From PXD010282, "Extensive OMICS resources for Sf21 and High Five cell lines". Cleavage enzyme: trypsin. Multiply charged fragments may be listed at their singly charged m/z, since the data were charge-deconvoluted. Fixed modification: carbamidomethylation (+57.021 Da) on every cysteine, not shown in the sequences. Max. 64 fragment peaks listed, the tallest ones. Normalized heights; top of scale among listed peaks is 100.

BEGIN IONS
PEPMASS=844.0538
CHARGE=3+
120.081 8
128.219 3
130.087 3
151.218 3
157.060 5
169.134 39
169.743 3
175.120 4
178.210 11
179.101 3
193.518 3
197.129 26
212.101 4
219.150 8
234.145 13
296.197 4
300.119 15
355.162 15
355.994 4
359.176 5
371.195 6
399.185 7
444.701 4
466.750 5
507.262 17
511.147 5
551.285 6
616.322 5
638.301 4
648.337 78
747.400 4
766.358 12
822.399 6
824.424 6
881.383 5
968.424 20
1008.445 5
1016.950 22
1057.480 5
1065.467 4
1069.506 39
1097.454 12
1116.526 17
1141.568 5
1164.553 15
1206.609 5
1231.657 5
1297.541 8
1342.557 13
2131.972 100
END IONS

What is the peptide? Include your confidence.
SDPVVSYRETVAEESDQMCLSK
Confidence in the match: confident

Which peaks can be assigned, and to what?
130.087 y1-17
169.134 int(PV-28)
197.129 int(PV)
234.145 y2
296.197 int(PVV)
300.119 b3
371.195 a4
399.185 b4
507.262 y4
638.301 y5
766.358 y6
881.383 y7
968.424 y8
1008.445 y17-17(2+)
1016.950 y17(2+)
1057.480 y18-18(2+)
1097.454 y9
1116.526 b10-18
1164.553 y20(2+)
1297.541 y11
2131.972 y18

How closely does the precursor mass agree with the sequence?
+1.3 ppm, based on a calculated m/z of 844.0527.